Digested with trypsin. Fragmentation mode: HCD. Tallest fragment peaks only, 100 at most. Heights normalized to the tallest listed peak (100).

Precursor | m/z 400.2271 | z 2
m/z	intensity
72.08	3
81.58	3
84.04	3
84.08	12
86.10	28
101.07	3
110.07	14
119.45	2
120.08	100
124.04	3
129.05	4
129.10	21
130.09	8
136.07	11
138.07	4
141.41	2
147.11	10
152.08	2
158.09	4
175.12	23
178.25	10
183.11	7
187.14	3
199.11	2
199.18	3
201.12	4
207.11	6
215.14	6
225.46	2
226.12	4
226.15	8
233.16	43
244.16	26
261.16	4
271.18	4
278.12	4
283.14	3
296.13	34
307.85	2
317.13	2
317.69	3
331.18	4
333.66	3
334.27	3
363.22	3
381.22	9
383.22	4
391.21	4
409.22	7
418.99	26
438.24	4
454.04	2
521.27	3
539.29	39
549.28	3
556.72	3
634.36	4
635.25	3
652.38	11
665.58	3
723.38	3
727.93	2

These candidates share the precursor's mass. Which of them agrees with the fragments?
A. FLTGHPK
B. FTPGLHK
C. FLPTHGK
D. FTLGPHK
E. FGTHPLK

Choice A, FLTGHPK. Matched b and y ions: 7 for A, 2 for B, 4 for C, 4 for D and 2 for E.

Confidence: 99%
Fragment ions: 84.08 (imm K-NH3), 86.10 (imm L/I), 110.07 (imm H), 120.08 (imm F), 129.10 (y1-H2O), 130.09 (y1-NH3), 147.11 (y1), 187.14 (int. LT-CO), 215.14 (int. LT), 226.15 (y2-H2O), 233.16 (a2), 244.16 (y2), 261.16 (b2), 278.12 (int. TGH-H2O), 296.13 (int. TGH), 363.22 (y3-H2O), 381.22 (y3), 409.22 (int. LTGH), 438.24 (y4), 539.29 (y5), 652.38 (y6)